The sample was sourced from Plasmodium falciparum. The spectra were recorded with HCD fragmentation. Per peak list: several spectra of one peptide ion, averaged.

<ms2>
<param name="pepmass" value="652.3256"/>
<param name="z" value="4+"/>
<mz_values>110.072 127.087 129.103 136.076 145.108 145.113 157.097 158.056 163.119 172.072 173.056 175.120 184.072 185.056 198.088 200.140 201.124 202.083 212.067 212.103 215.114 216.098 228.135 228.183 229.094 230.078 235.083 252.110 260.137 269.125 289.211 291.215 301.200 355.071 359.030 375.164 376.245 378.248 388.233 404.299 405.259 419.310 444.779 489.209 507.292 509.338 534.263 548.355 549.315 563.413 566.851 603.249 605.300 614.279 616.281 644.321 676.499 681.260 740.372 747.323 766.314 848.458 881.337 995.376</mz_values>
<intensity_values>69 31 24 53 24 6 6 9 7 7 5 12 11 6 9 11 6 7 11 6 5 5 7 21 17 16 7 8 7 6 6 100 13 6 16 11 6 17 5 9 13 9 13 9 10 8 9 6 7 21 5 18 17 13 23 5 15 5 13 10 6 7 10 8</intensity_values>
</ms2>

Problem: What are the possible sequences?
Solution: {"[+144.1021]-DDNNYDNHNDIDNNIIK[+144.1021]K[+144.1021]": "99%"}

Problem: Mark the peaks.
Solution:
291.215 y1 +K[+144.1021]
563.413 y2 +K[+144.1021]
676.499 y3 +I
509.338 y6(2+) +NNI
566.851 y7(2+) +D
260.137 b1 +[+144.1021]-D
375.164 b2 +D
489.209 b3 +N
603.249 b4 +N
766.314 b5 +Y
881.337 b6 +D
995.376 b7 +N
681.260 b10(2+) +HND
200.140 NI-28 internal
202.083 DN-28 internal
228.135 NI internal
229.094 NN internal
230.078 DN internal
252.110 NH internal
110.072 H immonium
136.076 Y immonium
145.108 intact tag

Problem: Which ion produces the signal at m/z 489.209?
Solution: At m/z 489.209: b3, corresponding to the first 3 residues (DDN), charge 1+.

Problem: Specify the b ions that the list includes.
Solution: b1, b2, b3, b4, b5, b6, b7 and b10.